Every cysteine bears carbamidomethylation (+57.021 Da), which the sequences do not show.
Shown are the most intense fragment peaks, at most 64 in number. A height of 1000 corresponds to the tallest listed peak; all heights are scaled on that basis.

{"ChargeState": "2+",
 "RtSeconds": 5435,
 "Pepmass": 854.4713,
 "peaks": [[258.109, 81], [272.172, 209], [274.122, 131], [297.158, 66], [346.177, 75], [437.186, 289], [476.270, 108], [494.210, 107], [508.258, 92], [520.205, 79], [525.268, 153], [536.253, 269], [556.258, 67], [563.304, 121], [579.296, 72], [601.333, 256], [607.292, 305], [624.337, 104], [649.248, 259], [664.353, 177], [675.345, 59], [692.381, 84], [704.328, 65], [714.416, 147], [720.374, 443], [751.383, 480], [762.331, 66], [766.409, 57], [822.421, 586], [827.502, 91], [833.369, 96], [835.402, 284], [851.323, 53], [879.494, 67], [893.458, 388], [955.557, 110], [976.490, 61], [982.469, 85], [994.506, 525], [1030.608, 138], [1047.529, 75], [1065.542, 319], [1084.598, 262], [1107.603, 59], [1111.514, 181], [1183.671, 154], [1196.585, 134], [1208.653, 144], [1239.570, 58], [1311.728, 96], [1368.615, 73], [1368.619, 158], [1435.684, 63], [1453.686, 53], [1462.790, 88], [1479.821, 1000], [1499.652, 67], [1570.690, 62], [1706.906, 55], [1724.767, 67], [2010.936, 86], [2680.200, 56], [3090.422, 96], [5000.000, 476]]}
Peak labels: [(272.172, "y2+"), (601.333, "y5+"), (714.416, "y6+"), (827.502, "y7+"), (955.557, "y8+"), (1084.598, "y9+"), (1183.671, "y10+"), (1311.728, "y11+"), (1479.821, "y13+"), (525.268, "b5+"), (624.337, "b6+"), (1107.603, "b10+"), (1208.653, "b11+"), (1462.790, "y13-NH3+"), (297.158, "internal PAQ")]
Peptide call: DLPAQVEQLITLDPR
Match confidence: 0.99
Monoisotopic mass: 1706.9203 Da
Precursor error: +4.5 ppm
Explained intensity: 27%
Backbone bonds with an ion: 10 of 14
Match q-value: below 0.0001
Precursor neutral mass: 1706.928 Da
Residues the ladder does not order: D1-L2, P3-A4, L12-D13, P14-R15
Probable co-eluting peptide: LCYVALDFEQEMATAASTSSLEK (3+), giving b2+ 274.122, b3+ 437.186, y4+ 476.270, b4+ 536.253, y5+ 563.304, b5+ 607.292, y6+ 664.353, b6+ 720.374, y7+ 751.383, y8+ 822.421, b7+ 835.402, y9+ 893.458, b8+ 982.469, y10+ 994.506, y11+ 1065.542, b9+ 1111.514, y12+ 1196.585, b10+ 1239.570, b11+ 1368.615, y14+ 1453.686, b12+ 1499.652, b13+ 1570.690

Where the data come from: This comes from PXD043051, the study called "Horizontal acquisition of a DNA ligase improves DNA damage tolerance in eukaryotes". The sample was prepared from Adineta vaga. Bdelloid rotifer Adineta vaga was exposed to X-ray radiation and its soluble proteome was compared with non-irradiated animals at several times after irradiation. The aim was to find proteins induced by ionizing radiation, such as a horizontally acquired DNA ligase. enzyme=trypsin. Mass spectrometer: timsTOF Pro.